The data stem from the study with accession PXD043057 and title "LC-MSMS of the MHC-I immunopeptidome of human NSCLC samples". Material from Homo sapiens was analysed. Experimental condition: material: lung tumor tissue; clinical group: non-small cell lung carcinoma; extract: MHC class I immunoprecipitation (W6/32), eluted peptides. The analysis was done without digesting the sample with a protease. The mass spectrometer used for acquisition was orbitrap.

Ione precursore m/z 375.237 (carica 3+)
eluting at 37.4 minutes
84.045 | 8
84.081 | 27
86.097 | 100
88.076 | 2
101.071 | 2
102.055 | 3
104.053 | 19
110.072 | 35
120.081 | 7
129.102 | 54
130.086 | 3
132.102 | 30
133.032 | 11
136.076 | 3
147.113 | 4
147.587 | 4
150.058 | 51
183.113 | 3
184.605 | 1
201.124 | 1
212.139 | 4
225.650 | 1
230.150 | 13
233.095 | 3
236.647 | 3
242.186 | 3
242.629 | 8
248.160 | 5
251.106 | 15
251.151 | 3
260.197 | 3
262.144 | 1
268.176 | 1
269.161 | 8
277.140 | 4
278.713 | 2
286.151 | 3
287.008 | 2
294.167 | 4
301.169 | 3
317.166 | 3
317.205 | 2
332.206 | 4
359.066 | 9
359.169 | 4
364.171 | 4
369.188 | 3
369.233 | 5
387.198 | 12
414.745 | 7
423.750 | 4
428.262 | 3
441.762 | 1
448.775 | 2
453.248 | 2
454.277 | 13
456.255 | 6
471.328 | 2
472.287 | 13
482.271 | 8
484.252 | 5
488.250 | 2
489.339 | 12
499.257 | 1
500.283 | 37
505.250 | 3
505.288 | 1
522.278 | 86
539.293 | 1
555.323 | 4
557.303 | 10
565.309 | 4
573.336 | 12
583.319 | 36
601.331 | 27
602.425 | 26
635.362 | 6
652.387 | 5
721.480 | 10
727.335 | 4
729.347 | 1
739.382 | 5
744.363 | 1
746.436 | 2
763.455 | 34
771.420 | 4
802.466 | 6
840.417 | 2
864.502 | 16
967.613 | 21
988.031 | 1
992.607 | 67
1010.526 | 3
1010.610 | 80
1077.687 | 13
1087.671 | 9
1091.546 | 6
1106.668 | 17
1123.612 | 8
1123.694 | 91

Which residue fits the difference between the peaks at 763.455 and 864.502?
Difference 101.047, in line with threonine (T) (residue mass 101.048).

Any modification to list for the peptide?
Negative.

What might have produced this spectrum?
HRIDLKTKI
Chance of being right: 99%

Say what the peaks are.
84.081 immonium K-NH3; 86.097 immonium L/I; 110.072 immonium H; 132.102 y1; 147.587 b2^2; 242.186 y2-H2O; 260.197 y2; 277.140 b2-NH3; 294.167 b2; 369.233 prec-H2O^3; 423.750 b7-H2O^2; 471.328 y4-H2O; 489.339 y4; 505.250 b4-NH3; 522.278 b4; 602.425 y5; 635.362 b5; 746.436 b6-NH3; 763.455 b6; 864.502 b7; 992.607 b8; 1123.694 prec